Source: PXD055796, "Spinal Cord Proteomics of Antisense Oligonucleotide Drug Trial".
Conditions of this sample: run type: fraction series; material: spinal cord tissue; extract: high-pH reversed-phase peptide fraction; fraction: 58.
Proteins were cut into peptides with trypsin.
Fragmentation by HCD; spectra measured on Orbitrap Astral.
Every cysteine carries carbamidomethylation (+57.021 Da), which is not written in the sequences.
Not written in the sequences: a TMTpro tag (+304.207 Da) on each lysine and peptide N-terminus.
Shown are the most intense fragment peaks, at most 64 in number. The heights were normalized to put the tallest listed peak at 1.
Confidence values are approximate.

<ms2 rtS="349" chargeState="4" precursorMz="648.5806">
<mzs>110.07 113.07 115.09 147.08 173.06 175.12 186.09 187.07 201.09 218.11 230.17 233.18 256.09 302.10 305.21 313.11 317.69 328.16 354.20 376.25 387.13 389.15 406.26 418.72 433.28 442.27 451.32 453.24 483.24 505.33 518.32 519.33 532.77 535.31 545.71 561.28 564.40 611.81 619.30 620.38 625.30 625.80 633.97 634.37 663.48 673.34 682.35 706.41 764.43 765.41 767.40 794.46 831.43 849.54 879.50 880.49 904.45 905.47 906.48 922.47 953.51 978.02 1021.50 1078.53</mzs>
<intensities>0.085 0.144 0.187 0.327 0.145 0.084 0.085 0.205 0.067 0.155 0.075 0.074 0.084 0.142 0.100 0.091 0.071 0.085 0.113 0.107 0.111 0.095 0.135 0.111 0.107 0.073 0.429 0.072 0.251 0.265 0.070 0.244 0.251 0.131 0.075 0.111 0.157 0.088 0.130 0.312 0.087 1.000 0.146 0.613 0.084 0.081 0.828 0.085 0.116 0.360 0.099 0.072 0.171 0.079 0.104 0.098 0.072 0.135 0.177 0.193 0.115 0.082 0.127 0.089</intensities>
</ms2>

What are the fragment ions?
- immonium H, 110.07
- y1, 147.08
- y2-17, 201.09
- y2, 218.11
- intact tag, 305.21
- y3-18, 328.16
- b3^2, 354.20
- b4^2, 418.72
- b1, 442.27
- b5^2, 483.24
- b6^2, 532.77
- b7^2, 561.28
- b8^2, 625.80
- b9-18^2, 673.34
- b9^2, 682.35
- b11^2, 767.40
- b12^2, 831.43

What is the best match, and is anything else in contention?
  HHQEEVGELLGQIQGSGAAQAQ (99%)

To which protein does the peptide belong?
Neurofilament heavy polypeptide (NEFH, P12036), residues 233 to 254.

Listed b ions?
b1, b3, b4, b5, b6, b7, b8, b9, b11 and b12.

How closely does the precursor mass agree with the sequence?
Referenced to the computed m/z of 648.5838, the error is -4.9 ppm.